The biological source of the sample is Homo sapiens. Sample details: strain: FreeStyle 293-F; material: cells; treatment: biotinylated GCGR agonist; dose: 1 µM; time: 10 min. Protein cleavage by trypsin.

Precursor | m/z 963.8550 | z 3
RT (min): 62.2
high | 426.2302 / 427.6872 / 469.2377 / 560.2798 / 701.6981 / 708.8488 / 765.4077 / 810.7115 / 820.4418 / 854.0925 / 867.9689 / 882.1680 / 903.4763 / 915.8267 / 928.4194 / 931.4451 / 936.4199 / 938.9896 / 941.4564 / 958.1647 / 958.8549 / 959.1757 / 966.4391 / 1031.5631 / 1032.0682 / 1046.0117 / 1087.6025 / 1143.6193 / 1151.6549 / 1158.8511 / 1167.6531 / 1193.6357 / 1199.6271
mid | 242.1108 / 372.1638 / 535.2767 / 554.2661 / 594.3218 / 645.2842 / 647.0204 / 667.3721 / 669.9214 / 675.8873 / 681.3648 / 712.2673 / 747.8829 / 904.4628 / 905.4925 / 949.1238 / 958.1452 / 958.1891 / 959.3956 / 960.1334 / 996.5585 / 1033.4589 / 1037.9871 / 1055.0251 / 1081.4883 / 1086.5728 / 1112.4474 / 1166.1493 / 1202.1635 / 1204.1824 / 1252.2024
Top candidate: QTASVTLQAIAAQNAAVQAVNAH[+57.0215]SNILK (0.30)
Measured neutral mass: 2888.543 Da
Ions assigned: {"675.8873": "y12++", "867.9689": "y16++", "903.4763": "y17++ +A", "938.9896": "y18++ +A", "1151.6549": "y22++", "1202.1635": "y23++ +T", "667.3721": "y12-NH3++", "1086.5728": "y21-NH3++", "1193.6357": "y23-NH3++", "469.2377": "b5-H2O", "958.1891": "precursor-NH3+++"}